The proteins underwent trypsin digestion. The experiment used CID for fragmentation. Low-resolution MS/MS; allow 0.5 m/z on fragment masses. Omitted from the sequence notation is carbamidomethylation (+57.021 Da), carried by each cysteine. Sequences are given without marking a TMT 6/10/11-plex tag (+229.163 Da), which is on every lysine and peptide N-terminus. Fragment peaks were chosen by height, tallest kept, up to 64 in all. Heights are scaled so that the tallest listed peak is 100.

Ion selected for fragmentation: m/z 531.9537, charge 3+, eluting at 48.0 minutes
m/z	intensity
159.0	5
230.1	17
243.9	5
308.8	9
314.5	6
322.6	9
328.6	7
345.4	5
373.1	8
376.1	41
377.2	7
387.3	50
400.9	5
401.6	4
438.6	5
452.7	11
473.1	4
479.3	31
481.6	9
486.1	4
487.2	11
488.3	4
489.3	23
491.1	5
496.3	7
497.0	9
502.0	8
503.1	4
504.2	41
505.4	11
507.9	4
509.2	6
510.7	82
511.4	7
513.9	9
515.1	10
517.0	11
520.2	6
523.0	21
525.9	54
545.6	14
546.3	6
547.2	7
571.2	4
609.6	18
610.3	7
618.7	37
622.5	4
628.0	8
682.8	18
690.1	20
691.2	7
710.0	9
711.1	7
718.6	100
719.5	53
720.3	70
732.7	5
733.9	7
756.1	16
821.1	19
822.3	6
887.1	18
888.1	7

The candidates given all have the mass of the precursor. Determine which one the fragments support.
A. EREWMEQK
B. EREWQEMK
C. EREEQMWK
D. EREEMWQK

D = EREEMWQK. Counting the matched b and y ions gives 8 for A, 6 for B, 8 for C and 12 for D.

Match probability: 99%
Labelled peaks:
* 376.1 = y1
* 504.2 = y2
* 618.7 = y7^2+
* 515.1 = b2
* 322.6 = b3^2+
* 387.3 = b4^2+
* 452.7 = b5^2+
* 545.6 = b6^2+
* 486.1 = y2-H2O
* 487.2 = a2 or y2-NH3
* 525.9 = prec-H2O^3+
* 159.0 = W immonium
* 377.2 = y1 iso1
* 505.4 = y2 iso1